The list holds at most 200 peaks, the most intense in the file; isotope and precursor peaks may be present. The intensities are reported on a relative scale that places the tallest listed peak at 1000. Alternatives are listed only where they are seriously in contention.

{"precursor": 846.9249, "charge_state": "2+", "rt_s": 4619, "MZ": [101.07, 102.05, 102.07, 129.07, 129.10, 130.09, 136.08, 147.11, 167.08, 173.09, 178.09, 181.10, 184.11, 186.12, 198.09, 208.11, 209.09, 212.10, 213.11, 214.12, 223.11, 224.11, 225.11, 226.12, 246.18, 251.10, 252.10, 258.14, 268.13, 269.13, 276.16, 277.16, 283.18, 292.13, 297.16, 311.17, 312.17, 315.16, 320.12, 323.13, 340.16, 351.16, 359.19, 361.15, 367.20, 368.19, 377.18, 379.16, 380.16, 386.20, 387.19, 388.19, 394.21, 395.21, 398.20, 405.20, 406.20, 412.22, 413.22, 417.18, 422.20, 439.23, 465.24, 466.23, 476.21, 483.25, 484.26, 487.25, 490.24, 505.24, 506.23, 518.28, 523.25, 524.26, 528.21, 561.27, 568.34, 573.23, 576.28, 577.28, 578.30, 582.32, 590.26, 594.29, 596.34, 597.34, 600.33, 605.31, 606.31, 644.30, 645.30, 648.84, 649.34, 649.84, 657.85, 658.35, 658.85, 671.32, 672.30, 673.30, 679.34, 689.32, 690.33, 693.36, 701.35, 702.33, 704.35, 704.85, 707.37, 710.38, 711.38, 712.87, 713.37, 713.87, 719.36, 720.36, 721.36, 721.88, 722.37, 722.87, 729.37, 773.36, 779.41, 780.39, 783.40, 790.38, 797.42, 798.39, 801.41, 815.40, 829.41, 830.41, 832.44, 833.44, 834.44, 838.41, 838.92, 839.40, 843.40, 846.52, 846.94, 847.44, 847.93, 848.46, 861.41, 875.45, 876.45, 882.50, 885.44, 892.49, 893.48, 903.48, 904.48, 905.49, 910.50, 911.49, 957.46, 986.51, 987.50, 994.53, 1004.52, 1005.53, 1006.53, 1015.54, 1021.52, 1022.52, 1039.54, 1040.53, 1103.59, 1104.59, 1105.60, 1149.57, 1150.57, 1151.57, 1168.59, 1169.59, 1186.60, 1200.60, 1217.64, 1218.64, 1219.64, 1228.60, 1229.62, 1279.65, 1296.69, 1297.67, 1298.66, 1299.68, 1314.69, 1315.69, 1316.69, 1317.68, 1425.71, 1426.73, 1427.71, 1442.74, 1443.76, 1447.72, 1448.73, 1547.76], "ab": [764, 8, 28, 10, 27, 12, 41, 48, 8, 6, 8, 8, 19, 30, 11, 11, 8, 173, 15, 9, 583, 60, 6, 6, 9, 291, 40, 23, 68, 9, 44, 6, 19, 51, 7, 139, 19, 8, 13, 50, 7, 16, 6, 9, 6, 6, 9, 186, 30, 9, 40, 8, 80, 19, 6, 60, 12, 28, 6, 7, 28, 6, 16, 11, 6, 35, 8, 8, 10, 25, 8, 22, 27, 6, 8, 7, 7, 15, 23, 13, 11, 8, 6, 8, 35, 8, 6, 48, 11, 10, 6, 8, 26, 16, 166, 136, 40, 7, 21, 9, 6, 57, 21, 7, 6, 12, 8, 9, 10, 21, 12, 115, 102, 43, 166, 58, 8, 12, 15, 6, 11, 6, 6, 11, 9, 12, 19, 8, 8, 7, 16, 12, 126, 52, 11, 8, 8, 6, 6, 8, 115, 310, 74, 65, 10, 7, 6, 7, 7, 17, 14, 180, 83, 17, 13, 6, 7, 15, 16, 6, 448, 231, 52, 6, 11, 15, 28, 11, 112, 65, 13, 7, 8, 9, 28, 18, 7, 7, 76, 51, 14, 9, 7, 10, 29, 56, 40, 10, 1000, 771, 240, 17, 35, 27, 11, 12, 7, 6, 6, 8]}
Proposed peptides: {"SYQPNVTAINSIEEK": "99%"}
Theoretical neutral mass: 1691.8366 Da | Precursor mass error: -0.8 ppm | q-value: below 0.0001 | Order not shown by the fragments: S1-Y2
Ions assigned: y1 = 147.11 | y2 = 276.16 | y3 = 405.20 | y4 = 518.28 | y5 = 605.31 | y6 = 719.36 | y7 = 832.44 | y8 = 903.48 | y9 = 1004.52 | y10 = 1103.59 | y11 = 1217.64 | y12 = 1314.69 | y12 2+ = 657.85 | y13 = 1442.74 | y13 2+ = 721.88 | b2 = 251.10 | b3 = 379.16 | b4 = 476.21 | b5 = 590.26 | b6 = 689.32 | b7 = 790.38 | b8 = 861.41 | y1-H2O = 129.10 | y1-NH3 = 130.09 | y2-H2O = 258.14 | y3-H2O = 387.19 | y6-H2O = 701.35 | y6-NH3 = 702.33 | y9-H2O = 986.51 | y9-NH3 = 987.50 | y11-NH3 = 1200.60 | y12-H2O = 1296.69 | y12-NH3 = 1297.67 | y12-H2O 2+ = 648.84 | y12-NH3 2+ = 649.34 | y13-NH3 = 1425.71 | y13-H2O 2+ = 712.87 | b3-H2O = 361.15 | b5-NH3 = 573.23 | b6-H2O = 671.32 | b6-NH3 = 672.30 | b8-H2O = 843.40 | b9-NH3 = 957.46 | a2 = 223.11 | a3 = 351.16 | precursor-NH3 2+ = 838.41 | internal TA = 173.09 | internal PN-CO = 184.11 | internal NV-CO = 186.12 | internal PN = 212.10 | internal NV = 214.12 | internal QP = 226.12 | internal YQ = 292.13 | internal PNV = 311.17 | internal QPN = 340.16 | internal NVTA = 386.20 | internal PNVT = 412.22 | internal PNVTA = 483.25 | internal PNVTAI = 596.34 | Q immonium = 101.07 | E immonium = 102.05 | Y immonium = 136.08 | Q immonium iso1 = 102.07 | internal PN iso1 = 213.11 | a2 iso1 = 224.11 | a2 iso2 = 225.11 | b2 iso1 = 252.10 | y2 iso1 = 277.16 | internal PNV iso1 = 312.17 | b3 iso1 = 380.16 | y3-H2O iso1 = 388.19 | y3 iso1 = 406.20 | internal PNVT iso1 = 413.22 | internal PNVTA iso1 = 484.26 | internal PNVTAI iso1 = 597.34 | y5 iso1 = 606.31 | y12-NH3 2+ iso1 = 649.84 | y12 2+ iso1 = 658.35 | y12 2+ iso2 = 658.85 | b6-NH3 iso1 = 673.30 | b6 iso1 = 690.33 | y13-H2O 2+ iso1 = 713.37 | y13-H2O 2+ iso2 = 713.87 | y6 iso1 = 720.36 | y6 iso2 = 721.36 | y13 2+ iso1 = 722.37 | y7 iso1 = 833.44 | y7 iso2 = 834.44 | precursor-NH3 2+ iso1 = 838.92 | y8 iso1 = 904.48 | y8 iso2 = 905.49 | y9 iso1 = 1005.53 | y9 iso2 = 1006.53 | y10 iso1 = 1104.59 | y10 iso2 = 1105.60 | y11 iso1 = 1218.64 | y11 iso2 = 1219.64 | y12 iso1 = 1315.69 | y12 iso2 = 1316.69 | y13-NH3 iso1 = 1426.73

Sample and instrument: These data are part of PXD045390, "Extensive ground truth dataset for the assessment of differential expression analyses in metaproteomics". Proteolysis was carried out with trypsin. Which instrument and fragmentation? Orbitrap Exploris 480 and HCD.